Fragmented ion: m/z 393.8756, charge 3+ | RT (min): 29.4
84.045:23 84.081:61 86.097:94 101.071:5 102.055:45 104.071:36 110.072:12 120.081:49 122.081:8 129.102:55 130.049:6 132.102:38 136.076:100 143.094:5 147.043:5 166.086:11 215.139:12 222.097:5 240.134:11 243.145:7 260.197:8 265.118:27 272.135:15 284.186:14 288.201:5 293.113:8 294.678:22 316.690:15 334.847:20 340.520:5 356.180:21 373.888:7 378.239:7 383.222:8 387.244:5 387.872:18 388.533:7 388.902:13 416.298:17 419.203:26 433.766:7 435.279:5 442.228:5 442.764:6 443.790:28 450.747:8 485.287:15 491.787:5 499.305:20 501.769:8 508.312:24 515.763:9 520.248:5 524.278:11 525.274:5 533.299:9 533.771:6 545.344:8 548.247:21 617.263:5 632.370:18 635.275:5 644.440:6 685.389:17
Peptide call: RDFESEKRL [99%]
Modified residues: none | Molecular formula: C50H82N16O17 | Mass error: +0.5 ppm | Bond coverage: 7 of 8 | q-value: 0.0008 | From protein: Unconventional myosin-XVIIIa (MYO18A, Q92614) | Protein's organism: Homo sapiens
Fragment assignments:
y1+: 132.102
y2+: 288.201
y3+: 416.298
y4+: 545.344
y5+: 632.370
y5++: 316.690
b2+: 272.135
b3+: 419.203
b4+: 548.247
b5+: 635.275
b5-H2O+: 617.263
a4+: 520.248
precursor-H2O+++: 387.872
imm E-H2O: 84.045
imm K-NH3: 84.081
imm L/I: 86.097
imm E: 102.055
imm F: 120.081

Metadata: Source organism: Homo sapiens. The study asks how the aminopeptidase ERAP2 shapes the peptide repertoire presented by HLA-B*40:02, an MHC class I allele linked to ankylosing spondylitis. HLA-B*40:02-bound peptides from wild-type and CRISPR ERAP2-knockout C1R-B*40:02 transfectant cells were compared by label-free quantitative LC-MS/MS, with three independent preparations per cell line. HLA class I peptides immunopurified from 1x10^9 cells with W6/32 antibody, eluted with 1% TFA, 5 kDa filtered; Reprosil C18-Aqua capillary column, 180 min 7-40% acetonitrile gradient, Q Exactive Plus data-dependent MS/MS. Which protease was used? None; the peptides were measured undigested. MS/MS fragmentation: HCD.